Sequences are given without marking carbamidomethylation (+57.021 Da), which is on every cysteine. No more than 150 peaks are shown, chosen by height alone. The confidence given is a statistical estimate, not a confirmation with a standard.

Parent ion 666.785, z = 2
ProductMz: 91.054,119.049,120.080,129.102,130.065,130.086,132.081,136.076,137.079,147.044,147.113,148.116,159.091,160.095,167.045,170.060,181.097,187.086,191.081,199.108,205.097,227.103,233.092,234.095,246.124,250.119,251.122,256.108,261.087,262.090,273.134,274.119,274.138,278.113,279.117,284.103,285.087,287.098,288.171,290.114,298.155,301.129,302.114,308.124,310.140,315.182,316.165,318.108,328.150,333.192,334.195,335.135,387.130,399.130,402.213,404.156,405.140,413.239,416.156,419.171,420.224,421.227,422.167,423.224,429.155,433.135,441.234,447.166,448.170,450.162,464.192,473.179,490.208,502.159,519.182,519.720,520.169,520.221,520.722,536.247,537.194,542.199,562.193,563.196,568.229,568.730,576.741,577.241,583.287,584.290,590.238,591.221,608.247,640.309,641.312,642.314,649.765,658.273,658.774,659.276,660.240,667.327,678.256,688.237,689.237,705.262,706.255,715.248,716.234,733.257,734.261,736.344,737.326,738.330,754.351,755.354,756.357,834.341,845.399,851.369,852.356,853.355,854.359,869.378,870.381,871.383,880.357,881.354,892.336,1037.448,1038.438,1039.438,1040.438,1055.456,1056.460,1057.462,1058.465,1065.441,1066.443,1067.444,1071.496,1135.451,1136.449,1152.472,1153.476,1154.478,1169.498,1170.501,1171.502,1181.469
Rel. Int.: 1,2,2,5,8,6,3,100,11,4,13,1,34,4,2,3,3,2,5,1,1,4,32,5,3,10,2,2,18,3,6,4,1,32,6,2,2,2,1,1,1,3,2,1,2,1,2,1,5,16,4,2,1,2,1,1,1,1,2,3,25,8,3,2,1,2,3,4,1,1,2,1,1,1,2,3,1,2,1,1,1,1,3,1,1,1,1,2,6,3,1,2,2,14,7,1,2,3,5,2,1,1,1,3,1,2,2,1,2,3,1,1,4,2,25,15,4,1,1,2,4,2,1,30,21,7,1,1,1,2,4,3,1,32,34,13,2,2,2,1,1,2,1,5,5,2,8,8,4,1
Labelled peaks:
147.11: y1+ +K
333.19: y2+ +W
420.22: y3+ +S
583.29: y4+ +Y
640.31: y5+ +G
754.35: y6+ +N
869.38: y7+ +D
1055.46: y8+ +W
1169.50: y9+ +N
278.11: b2+ +YN
464.19: b3+ +W
129.10: y1-H2O+
130.09: y1-NH3+
315.18: y2-H2O+
316.17: y2-NH3+
402.21: y3-H2O+
736.34: y6-H2O+
737.33: y6-NH3+
851.37: y7-H2O+
852.36: y7-NH3+
1037.45: y8-H2O+
1038.44: y8-NH3+
519.72: y8-NH3++
1152.47: y9-NH3+
576.74: y9-NH3++
261.09: b2-NH3+
447.17: b3-NH3+
562.19: b4-NH3+
733.26: b6-NH3+
250.12: a2+
658.27: prec-NH3++
246.12: internal SW-CO
256.11: internal SW-H2O
273.13: internal NW-CO
274.12: internal SW
287.10: internal DNG
290.11: internal GYS-H2O
301.13: internal NW
302.11: internal WD
308.12: internal GYS
335.14: internal NGY
416.16: internal NWD
422.17: internal NGYS
450.16: internal DNGY
473.18: internal WDNG
136.08: imm Y
159.09: imm W
137.08: imm Y M+1
148.12: y1+ M+1
160.10: imm W M+1
251.12: a2+ M+1
262.09: b2-NH3+ M+1
274.14: internal NW-CO M+1
279.12: b2+ M+1
334.20: y2+ M+1
421.23: y3+ M+1
448.17: b3-NH3+ M+1
520.22: y8-NH3++ M+1
520.72: y8-NH3++ M+2
563.20: b4-NH3+ M+1
577.24: y9-NH3++ M+1
584.29: y4+ M+1
641.31: y5+ M+1
642.31: y5+ M+2
658.77: prec-NH3++ M+1
659.28: prec-NH3++ M+2
734.26: b6-NH3+ M+1
738.33: y6-NH3+ M+1
755.35: y6+ M+1
756.36: y6+ M+2
853.36: y7-NH3+ M+1
854.36: y7-NH3+ M+2
870.38: y7+ M+1
871.38: y7+ M+2
1039.44: y8-NH3+ M+1
1040.44: y8-NH3+ M+2
1056.46: y8+ M+1
1057.46: y8+ M+2
1058.47: y8+ M+3
1153.48: y9-NH3+ M+1
1154.48: y9-NH3+ M+2
1170.50: y9+ M+1
1171.50: y9+ M+2
Peptide call: YNWDNGYSWK (very strong, 99%)
Elemental formula: C63H77N15O18 | Calculated monoisotopic mass: 1331.5571 Da | Cleavages seen: 9 of 9 | Neutral mass: 1331.555 Da

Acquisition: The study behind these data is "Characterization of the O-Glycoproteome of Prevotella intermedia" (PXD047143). Species: Prevotella intermedia ATCC 25611 = DSM 20706. The protein sample was treated with trypsin for digestion. Acquisition was done on Orbitrap Fusion Lumos.